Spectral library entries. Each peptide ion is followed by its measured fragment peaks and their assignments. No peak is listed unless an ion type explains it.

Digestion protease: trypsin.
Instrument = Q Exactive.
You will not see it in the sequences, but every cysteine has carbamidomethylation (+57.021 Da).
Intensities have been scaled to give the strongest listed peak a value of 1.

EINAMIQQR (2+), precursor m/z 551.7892
101.071;0.192 <Q immonium>
102.056;0.244 <a1>
104.053;0.210 <M immonium>
158.092;0.289 <y1-NH3>
175.119;0.526 <y1>
186.087;0.103 <int NA>
215.140;1.000 <a2>
225.124;0.249 <b2-H2O>
242.151;0.075 <int IQ>
243.134;0.096 <b2>
286.151;0.149 <y2-NH3>
303.177;0.095 <y2>
316.169;0.061 <int AMI>
317.130;0.068 <int NAM>
339.169;0.575 <b3-H2O>
357.173;0.076 <b3>
410.202;0.136 <b4-H2O>
414.212;0.082 <y3-NH3>
431.237;0.410 <y3>
544.321;0.821 <y4>
675.366;0.554 <y5>
746.398;0.411 <y6>
843.421;0.089 <y7-NH3>
860.445;0.830 <y7>
How sure: very high

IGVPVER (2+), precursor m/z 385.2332
112.088;0.021 <R-NH3 immonium>
143.118;0.042 <a2>
158.093;0.030 <y1-NH3>
169.134;0.143 <int VP-CO>
171.113;0.232 <b2>
175.119;0.310 <y1>
197.129;0.080 <int VP>
201.125;0.018 <int VE-CO>
229.118;0.022 <int VE>
286.152;0.011 <y2-H2O>
287.135;0.061 <y2-NH3>
304.162;0.062 <y2>
326.172;0.046 <int PVE>
403.231;0.153 <y3>
482.270;0.012 <y4-H2O>
483.257;0.131 <y4-NH3>
500.283;1.000 <y4>
599.356;0.055 <y5>
656.374;0.341 <y6>
How sure: very high

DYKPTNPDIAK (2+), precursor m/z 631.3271
101.107;0.012 <K immonium>
129.103;1.000 <y1-H2O>
130.087;0.049 <y1-NH3>
136.076;0.045 <Y immonium>
147.113;0.079 <y1>
218.150;0.084 <y2>
251.103;0.172 <a2>
295.142;0.040 <int PTN-H2O>
313.152;0.091 <int PTN>
326.173;0.055 <int PDI>
327.131;0.014 <int NPD>
331.236;0.050 <y3>
397.208;0.037 <int PDIA>
428.233;0.014 <y8++>
440.217;0.010 <int NPDI>
525.232;0.127 <int PTNPD>
543.316;0.177 <y5>
638.316;0.046 <int PTNPDI>
657.363;0.039 <y6>
758.410;0.038 <y7>
837.444;0.012 <y8-H2O>
855.457;0.321 <y8>
983.558;0.020 <y9>
How sure: very high

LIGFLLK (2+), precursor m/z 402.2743
120.082;0.349 <F immonium>
129.103;0.228 <y1-H2O>
130.087;0.151 <y1-NH3>
147.113;0.351 <y1>
171.113;0.038 <int IG>
177.102;0.261 <int GF-CO>
199.181;0.936 <a2>
205.098;0.513 <int GF>
227.176;0.079 <b2>
233.165;0.039 <int FL-CO>
242.188;0.065 <y2-H2O>
243.169;0.011 <y2-NH3>
260.198;0.448 <y2>
261.160;0.047 <int FL>
284.197;0.018 <b3>
318.181;1.000 <int IGF>
373.280;0.130 <y3>
431.265;0.087 <b4>
520.349;0.035 <y4>
577.372;0.457 <y5>
690.453;0.132 <y6>
How sure: very high

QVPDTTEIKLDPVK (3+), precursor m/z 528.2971
101.070;0.116 <a1>
102.056;0.050 <E immonium>
129.103;0.718 <y1-H2O>
130.087;0.439 <y1-NH3>
147.113;0.604 <y1>
200.140;1.000 <a2>
210.125;0.232 <b2-H2O>
211.108;0.055 <b2-NH3>
228.135;0.098 <b2>
246.181;0.121 <y2>
296.124;0.088 <int PDT-H2O>
300.120;0.088 <int DTT-H2O>
314.135;0.268 <int PDT>
318.131;0.074 <int DTT>
332.146;0.055 <int TTE>
343.235;0.786 <y3>
357.215;0.125 <int KLD>
447.173;0.051 <int DTTE>
458.263;0.105 <y4>
470.298;0.055 <int IKLD>
544.226;0.237 <int PDTTE>
571.348;0.155 <y5>
657.308;0.094 <int PDTTEI>
699.440;0.136 <y6>
753.338;0.060 <b7-H2O>
812.530;0.158 <y7>
941.567;0.070 <y8>
1042.611;0.078 <y9>
How sure: very high